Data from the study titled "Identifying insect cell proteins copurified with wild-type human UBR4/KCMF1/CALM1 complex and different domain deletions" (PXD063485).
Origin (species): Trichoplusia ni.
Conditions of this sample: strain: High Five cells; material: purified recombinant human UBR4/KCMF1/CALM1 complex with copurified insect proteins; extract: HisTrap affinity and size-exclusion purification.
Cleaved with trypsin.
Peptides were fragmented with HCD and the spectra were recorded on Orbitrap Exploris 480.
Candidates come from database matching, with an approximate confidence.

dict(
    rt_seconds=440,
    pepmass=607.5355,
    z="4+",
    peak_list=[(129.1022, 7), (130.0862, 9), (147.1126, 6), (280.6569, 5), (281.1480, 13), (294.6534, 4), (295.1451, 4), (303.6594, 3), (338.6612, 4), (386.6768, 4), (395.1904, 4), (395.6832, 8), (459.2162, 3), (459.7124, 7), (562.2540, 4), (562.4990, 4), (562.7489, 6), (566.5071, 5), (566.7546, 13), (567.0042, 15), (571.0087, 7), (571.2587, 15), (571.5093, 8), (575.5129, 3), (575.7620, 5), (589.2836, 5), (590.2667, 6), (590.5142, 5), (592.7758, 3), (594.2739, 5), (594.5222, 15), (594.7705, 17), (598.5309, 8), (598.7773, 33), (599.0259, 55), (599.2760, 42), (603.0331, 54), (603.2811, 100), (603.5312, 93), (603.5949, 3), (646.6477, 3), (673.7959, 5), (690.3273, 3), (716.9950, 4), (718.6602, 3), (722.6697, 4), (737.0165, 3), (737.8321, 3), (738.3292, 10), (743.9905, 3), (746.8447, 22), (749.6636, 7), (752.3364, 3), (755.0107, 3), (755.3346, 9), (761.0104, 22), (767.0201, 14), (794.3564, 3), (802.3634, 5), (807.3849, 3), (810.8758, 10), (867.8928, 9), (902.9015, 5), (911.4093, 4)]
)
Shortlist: {"QPRSHSNQGGGRNGSSSRNSNDK": "90%"}
Molecular formula: C91H151N41O38; Calculated mass: 2426.1144 Da; Error: -0.6 ppm; Cleavages seen: 7 of 22; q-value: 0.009; Protein: Protein PRRC2C-like (LOC113493000, A0A7E5VE28); Location: 1323-1345; Precursor neutral mass: 2426.113 Da; Residues whose order the peaks leave open: P2-H5, G9-N21
Fragment assignments: 147.1126 is y1 +K, 746.8447 is y15²⁺, 810.8758 is y16²⁺ +Q, 867.8928 is y17²⁺ +N, 911.4093 is y18²⁺ +S, 767.0201 is y22³⁺, 303.6594 is b5²⁺, 807.3849 is b7 +SN, 722.6697 is b21³⁺, 761.0104 is b22³⁺ +D, 129.1022 is y1-H2O, 130.0862 is y1-NH3, 737.8321 is y15-H2O²⁺, 738.3292 is y15-NH3²⁺, 802.3634 is y16-NH3²⁺, 902.9015 is y18-NH3²⁺, 589.2836 is b5-NH3, 294.6534 is b5-H2O²⁺, 295.1451 is b5-NH3²⁺, 338.6612 is b6-NH3²⁺, 395.1904 is b7-H2O²⁺, 395.6832 is b7-NH3²⁺, 459.2162 is b8-H2O²⁺, 459.7124 is b8-NH3²⁺, 752.3364 is b15-NH3²⁺, 603.0331 is precursor-H2O⁴⁺, 603.2811 is precursor-NH3⁴⁺, 603.5312 is precursor-NH3⁴⁺ 13C